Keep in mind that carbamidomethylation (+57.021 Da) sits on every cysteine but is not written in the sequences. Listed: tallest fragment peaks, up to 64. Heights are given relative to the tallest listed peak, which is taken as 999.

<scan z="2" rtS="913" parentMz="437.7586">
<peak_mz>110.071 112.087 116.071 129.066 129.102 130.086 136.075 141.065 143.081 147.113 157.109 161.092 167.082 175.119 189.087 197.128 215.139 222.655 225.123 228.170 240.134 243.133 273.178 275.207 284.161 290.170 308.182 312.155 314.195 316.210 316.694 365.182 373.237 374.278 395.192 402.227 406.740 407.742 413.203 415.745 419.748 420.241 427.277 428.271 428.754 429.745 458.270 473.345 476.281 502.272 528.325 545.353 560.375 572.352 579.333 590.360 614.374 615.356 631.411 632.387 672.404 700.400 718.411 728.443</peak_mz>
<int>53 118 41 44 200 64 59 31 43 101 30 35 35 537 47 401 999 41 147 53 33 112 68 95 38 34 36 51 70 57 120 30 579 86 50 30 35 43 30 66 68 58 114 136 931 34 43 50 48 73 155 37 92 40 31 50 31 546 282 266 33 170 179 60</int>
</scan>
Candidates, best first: {"ELSTLRR": "65%", "EISTIRR": "25%"}
Leucine and isoleucine cannot be told apart here.
Marked peaks (best match): 112.087 is immonium R-NH3, 157.109 is y1-H2O+, 161.092 is internal-ST-CO, 175.119 is y1+, 189.087 is internal-ST, 215.139 is a2+, 225.123 is b2-H2O+, 243.133 is b2+, 273.178 is y4++, 308.182 is y5-NH3++, 312.155 is b3-H2O+, 314.195 is y2-NH3+, 316.694 is y5++, 373.237 is y6++, 413.203 is b4-H2O+, 427.277 is y3-NH3+, 428.754 is parent-H2O++, 458.270 is internal-STLR, 528.325 is y4-NH3+, 545.353 is y4+, 614.374 is y5-H2O+, 615.356 is y5-NH3+, 632.387 is y5+, 672.404 is a6+, 700.400 is b6+, 728.443 is y6-NH3+

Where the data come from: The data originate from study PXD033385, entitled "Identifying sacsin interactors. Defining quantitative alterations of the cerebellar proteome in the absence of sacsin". The study covers Homo sapiens and Mus musculus. Sample details: strain: C57BL/6; material: cerebellum; genotype: wild type; extract: whole tissue lysate (8 M urea); method: Orbitrap Exploris 480. Protein digestion was performed with trypsin. Fragmentation used: HCD.